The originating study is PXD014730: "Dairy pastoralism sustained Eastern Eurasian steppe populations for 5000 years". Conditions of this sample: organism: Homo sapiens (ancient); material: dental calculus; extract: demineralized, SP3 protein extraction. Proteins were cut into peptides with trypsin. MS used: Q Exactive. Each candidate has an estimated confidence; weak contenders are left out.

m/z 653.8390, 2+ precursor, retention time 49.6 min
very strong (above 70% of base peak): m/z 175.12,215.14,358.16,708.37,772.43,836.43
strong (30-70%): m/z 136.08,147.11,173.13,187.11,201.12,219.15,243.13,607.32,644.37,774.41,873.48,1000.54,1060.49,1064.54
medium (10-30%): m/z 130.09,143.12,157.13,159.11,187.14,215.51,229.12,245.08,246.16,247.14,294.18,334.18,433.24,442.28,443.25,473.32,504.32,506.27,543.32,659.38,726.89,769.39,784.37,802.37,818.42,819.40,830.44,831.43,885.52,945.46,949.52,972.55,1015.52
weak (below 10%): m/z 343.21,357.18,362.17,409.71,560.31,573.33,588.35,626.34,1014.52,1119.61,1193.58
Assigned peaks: 175.12 (y1 +R); 246.16 (y2 +A); 506.27 (y4 +LM(ox)); 607.32 (y5 +T); 708.37 (y6 +T); 836.43 (y7 +Q); 949.52 (y8 +I); 1064.54 (y9 +D); 1193.58 (y10 +E); 243.13 (b2 +LE); 358.16 (b3 +D); 442.28 (y4-CH4SO); 543.32 (y5-CH4SO); 644.37 (y6-CH4SO); 772.43 (y7-CH4SO); 818.42 (y7-H2O); 819.40 (y7-NH3); 409.71 (y7-H2O^2); 885.52 (y8-CH4SO); 1000.54 (y9-CH4SO); 784.37 (b7-NH3); 215.14 (a2); 357.18 (internal-DIQ)
Peptide: LEDIQTTLM(ox)AR
Confidence in the match: almost certain
Alternative assignments: none
Calculated monoisotopic mass: 1305.6599 Da
Bonds covered: 9 of 10
Neutral mass: 1305.663 Da
Residues the ladder does not order: L8-M9